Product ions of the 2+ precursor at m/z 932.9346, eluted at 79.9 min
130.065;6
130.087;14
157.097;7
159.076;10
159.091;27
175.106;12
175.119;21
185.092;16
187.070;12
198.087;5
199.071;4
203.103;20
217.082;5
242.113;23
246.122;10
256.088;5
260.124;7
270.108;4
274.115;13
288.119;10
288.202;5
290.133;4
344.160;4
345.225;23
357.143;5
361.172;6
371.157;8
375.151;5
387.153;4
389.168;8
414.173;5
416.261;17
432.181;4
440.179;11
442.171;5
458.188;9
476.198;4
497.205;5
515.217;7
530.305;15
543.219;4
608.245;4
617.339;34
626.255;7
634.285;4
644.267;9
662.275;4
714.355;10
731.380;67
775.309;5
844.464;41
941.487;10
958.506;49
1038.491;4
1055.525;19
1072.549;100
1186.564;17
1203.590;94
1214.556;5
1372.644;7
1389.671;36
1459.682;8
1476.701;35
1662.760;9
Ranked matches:
  TTGESWMNNLNSNAGLR (very strong, 99%)
Calculated monoisotopic mass: 1863.8534 Da | Matched intensity: 86% | Cleavages seen: 15 of 16 | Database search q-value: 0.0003 | Order taken from the database: none
Explained peaks: [(1072.549, "y_10"), (1203.590, "y_11"), (731.380, "y_7"), (958.506, "y_9"), (844.464, "y_8"), (1389.671, "y_12"), (1476.701, "y_13"), (617.339, "y_6"), (159.091, "W immonium"), (345.225, "y_3"), (242.113, "b_3-H2O"), (175.119, "y_1"), (203.103, "b_2"), (1055.525, "y_10-NH3"), (1186.564, "y_11-NH3"), (416.261, "y_4"), (185.092, "b_2-H2O"), (530.305, "y_5"), (175.106, "a_2"), (187.070, "int. GE"), (288.119, "int. TGE"), (159.076, "int. TG"), (714.355, "y_7-NH3"), (941.487, "y_9-NH3"), (1662.760, "y_15"), (458.188, "b_5-H2O"), (644.267, "b_6-H2O"), (1459.682, "y_13-NH3"), (371.157, "b_4-H2O"), (389.168, "b_4"), (260.124, "b_3"), (1372.644, "y_12-NH3"), (361.172, "a_4"), (375.151, "int. TGES"), (288.202, "y_2"), (217.082, "int. ES"), (775.309, "b_7-H2O"), (634.285, "a_6"), (199.071, "int. ES-H2O"), (270.108, "int. TGE-H2O"), (476.198, "b_5"), (662.275, "b_6")]

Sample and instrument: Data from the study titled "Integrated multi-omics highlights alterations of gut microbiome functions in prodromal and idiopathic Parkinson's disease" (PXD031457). Recorded for this sample: organism: human gut metagenome; material: feces. Cleavage enzyme: trypsin. Instrument = Q Exactive HF.